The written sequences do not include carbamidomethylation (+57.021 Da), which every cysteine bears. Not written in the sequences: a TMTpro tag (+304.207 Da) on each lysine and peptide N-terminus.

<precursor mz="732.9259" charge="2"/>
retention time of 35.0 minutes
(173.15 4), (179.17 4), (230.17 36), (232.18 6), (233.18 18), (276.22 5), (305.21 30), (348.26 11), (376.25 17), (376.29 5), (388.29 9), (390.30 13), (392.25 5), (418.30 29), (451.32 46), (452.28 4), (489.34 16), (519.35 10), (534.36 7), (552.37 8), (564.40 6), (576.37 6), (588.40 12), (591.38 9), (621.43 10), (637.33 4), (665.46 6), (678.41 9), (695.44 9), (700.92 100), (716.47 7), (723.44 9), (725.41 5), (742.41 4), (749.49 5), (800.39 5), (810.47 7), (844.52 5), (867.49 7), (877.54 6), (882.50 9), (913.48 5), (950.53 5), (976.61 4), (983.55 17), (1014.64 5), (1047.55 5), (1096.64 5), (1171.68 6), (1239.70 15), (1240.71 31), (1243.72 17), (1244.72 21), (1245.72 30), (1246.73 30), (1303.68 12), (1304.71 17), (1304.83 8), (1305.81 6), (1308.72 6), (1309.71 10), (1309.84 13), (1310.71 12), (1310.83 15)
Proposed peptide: LTGFSGM[Oxidation]K (secure, 99%)
Calculated mass: 1463.8303 Da
Error: +4.7 ppm
Backbone bonds with an ion: 7 of 7
Protein's organism: Homo sapiens
Neutral mass: 1463.837 Da
Order not fixed by the main ion series: none
Peak assignments: 700.92 is prec-CH4SO 2+ | 451.32 is y1 | 305.21 is whole tag | 418.30 is b1 | 983.55 is y7-CH4SO | 390.30 is a1 | 519.35 is b2 | 678.41 is y4-CH4SO | 591.38 is y3-CH4SO | 723.44 is b4 | 882.50 is y6-CH4SO | 695.44 is a4 | 867.49 is b6 | 534.36 is y2-CH4SO | 810.47 is b5 | 576.37 is b3 | 1047.55 is y7 | 950.53 is b7-CH4SO | 742.41 is y4

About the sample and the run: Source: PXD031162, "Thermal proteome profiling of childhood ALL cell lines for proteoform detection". The sample was obtained from Homo sapiens. Sample details: material: cells; health: childhood B cell precursor acute lymphoblastic leukemia; extract: soluble protein after heat treatment; fraction: 56. For digestion, trypsin was used. The measurements used Q Exactive HF as the mass spectrometer and HCD for fragmentation.